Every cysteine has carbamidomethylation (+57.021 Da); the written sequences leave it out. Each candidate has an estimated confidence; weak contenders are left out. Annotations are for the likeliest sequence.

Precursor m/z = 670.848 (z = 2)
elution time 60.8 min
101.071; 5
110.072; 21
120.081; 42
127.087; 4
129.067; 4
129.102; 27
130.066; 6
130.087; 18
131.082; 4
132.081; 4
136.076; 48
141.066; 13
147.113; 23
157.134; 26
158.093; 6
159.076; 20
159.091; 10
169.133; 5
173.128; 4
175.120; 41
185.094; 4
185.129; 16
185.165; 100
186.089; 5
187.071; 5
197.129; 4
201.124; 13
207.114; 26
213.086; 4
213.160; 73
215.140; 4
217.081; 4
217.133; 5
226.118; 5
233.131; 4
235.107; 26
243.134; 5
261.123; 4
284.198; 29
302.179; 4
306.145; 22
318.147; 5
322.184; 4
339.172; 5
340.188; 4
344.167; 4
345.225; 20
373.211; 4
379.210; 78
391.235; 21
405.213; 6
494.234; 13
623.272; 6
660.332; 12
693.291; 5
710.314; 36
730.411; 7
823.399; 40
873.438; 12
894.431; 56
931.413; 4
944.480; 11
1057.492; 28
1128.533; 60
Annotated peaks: 175.120 is y1 +R, 322.184 is y2 +F, 379.210 is y3 +G, 494.234 is y4 +D, 623.272 is y5 +E, 710.314 is y6 +S, 823.399 is y7 +I, 894.431 is y8 +A, 1057.492 is y9 +Y, 1128.533 is y10 +A, 213.160 is b2 +VI, 284.198 is b3 +A, 158.093 is y1-NH3, 693.291 is y6-NH3, 944.480 is b9-H2O, 185.165 is a2, 157.134 is internal-IA-CO, 173.128 is internal-IS-CO, 185.129 is internal-IA, 201.124 is internal-IS, 207.114 is internal-AY-CO, 217.081 is internal-SE, 235.107 is internal-AY, 306.145 is internal-AYA, 120.081 is immonium F, 136.076 is immonium Y
Rank 1: VIAYAISEDGFR (firm)
Elemental formula: C61H93N15O19
Calculated mass: 1339.6772 Da
Protein match: Uncharacterized protein (PTTT1_LOCUS45619, A0A8J9SH78)
Species: Phaeodactylum tricornutum
Precursor neutral mass: 1339.681 Da
Residues whose order the peaks leave open: V1-I2

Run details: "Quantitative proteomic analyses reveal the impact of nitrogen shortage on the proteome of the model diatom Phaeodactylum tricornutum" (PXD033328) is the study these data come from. Sample source (organism): Phaeodactylum tricornutum. Recorded for this sample: strain: Pt1 CCMP2561; material: cells; time: 7 days. Proteins were digested with trypsin. Which instrument and fragmentation? Q Exactive HF and HCD.